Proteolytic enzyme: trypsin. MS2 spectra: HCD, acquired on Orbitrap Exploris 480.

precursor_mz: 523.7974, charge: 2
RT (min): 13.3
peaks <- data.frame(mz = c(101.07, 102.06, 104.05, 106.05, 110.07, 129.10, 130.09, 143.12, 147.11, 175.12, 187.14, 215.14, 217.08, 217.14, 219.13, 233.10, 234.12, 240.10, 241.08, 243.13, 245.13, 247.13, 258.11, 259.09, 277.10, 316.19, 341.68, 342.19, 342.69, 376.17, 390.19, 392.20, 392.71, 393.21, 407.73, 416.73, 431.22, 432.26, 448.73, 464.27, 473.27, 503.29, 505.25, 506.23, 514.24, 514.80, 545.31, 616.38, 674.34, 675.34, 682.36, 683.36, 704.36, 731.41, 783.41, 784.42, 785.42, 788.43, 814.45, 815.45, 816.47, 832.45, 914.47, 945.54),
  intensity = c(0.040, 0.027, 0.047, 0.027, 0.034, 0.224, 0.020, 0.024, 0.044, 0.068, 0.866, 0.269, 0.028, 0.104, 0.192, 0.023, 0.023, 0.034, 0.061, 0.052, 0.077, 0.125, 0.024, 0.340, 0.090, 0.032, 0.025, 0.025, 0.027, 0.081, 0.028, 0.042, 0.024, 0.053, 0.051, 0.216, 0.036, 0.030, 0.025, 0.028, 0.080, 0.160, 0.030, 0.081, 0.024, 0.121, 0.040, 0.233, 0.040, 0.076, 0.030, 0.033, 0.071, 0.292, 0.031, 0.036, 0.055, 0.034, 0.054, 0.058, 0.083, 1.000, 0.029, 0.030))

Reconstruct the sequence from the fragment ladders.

In neutral form, the 2+ precursor at m/z 523.7974 has a mass of 1045.580 Da.

The y ions, taken from the C-terminus, build up from water plus a proton (19.018):
y1 147.11: +128.09 = K
y3 432.26: +285.15 = a gap that could be E + R, or V + W
y4 503.29: +71.03 = A
y5 616.38: +113.09 = L/I
y6 731.41: +115.03 = D
y7 832.45: +101.04 = T
y8 945.54: +113.09 = L/I
MH+ minus the last y ion: 101.05 = T

In the b series, reading runs from the N-terminus and begins at a proton (1.007):
b2 215.14: +214.13 = a gap that could be L/I + T
b3 316.19: +101.05 = T
b4 431.22: +115.03 = D

So far the sequence reads TLTDLA[gap 285.15]K, with masses in place of the unread parts. Each L may be isoleucine.

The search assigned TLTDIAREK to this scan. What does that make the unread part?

285.15 = RE (calculated 285.144)
Total: 1045.577 Da calculated, 1045.580 Da from the precursor.

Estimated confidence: very high, 99%
Peak identities: 102.06 (imm. E) | 129.10 (y1-H2O) | 130.09 (y1-NH3) | 147.11 (y1) | 187.14 (a2) | 215.14 (b2) | 217.08 (internal TD) | 316.19 (b3) | 407.73 (y7-H2O^2) | 416.73 (y7^2) | 431.22 (b4) | 432.26 (y3) | 464.27 (y8-H2O^2) | 473.27 (y8^2) | 503.29 (y4) | 514.80 (p-H2O^2) | 616.38 (y5) | 731.41 (y6) | 814.45 (y7-H2O) | 832.45 (y7) | 945.54 (y8)